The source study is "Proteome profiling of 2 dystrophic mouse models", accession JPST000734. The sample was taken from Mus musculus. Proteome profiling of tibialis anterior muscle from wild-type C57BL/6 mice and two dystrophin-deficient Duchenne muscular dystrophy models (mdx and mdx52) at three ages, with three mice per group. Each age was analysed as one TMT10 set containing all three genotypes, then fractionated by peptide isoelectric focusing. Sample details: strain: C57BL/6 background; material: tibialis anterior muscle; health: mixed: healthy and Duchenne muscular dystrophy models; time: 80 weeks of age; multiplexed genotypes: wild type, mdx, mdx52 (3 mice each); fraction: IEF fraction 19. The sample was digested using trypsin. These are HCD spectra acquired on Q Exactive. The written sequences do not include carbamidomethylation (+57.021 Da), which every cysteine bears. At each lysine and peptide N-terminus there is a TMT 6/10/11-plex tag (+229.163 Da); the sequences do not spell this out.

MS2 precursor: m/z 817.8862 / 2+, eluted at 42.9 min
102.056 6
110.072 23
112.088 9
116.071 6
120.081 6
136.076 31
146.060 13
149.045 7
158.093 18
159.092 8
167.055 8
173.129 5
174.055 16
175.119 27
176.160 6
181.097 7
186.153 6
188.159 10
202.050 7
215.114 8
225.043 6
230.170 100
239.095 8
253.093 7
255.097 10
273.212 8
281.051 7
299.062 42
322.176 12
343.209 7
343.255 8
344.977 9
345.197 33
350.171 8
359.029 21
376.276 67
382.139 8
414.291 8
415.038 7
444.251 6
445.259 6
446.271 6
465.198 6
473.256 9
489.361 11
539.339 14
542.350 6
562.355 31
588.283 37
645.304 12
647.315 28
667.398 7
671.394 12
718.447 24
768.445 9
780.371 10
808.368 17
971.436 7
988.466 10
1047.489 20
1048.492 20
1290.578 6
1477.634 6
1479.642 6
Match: DQDGYYW(+31.99)ITGR (prob. 0.90)
Monoisotopic mass: 1633.7575 Da
Precursor error: +0.2 ppm
Bond coverage: 8 of 10
Precursor neutral mass: 1633.758 Da
Residues the ladder does not order: I8-G10
Fragment matches:
102.056 6 ?
110.072 23 ?
112.088 9 imm. R-NH3
116.071 6 ?
120.081 6 ?
136.076 31 imm. Y
146.060 13 ?
149.045 7 ?
158.093 18 y1-NH3
159.092 8 imm. W
167.055 8 ?
173.129 5 ?
174.055 16 ?
175.119 27 y1
176.160 6 ?
181.097 7 ?
186.153 6 ?
188.159 10 ?
202.050 7 ?
215.114 8 y2-NH3
225.043 6 ?
230.170 100 tag ion
239.095 8 ?
253.093 7 ?
255.097 10 ?
273.212 8 ?
281.051 7 ?
299.062 42 ?
322.176 12 ?
343.209 7 ?
343.255 8 ?
344.977 9 ?
345.197 33 b1
350.171 8 ?
359.029 21 ?
376.276 67 ?
382.139 8 ?
414.291 8 ?
415.038 7 ?
444.251 6 ?
445.259 6 a2
446.271 6 y4
465.198 6 ?
473.256 9 b2
489.361 11 ?
539.339 14 ?
542.350 6 ?
562.355 31 ?
588.283 37 b3
645.304 12 b4
647.315 28 y5-NH3
667.398 7 ?
671.394 12 ?
718.447 24 ?
768.445 9 ?
780.371 10 a5
808.368 17 b5
971.436 7 b6
988.466 10 ?
1047.489 20 y8
1048.492 20 y8 isotope
1290.578 6 y10
1477.634 6 ?
1479.642 6 ?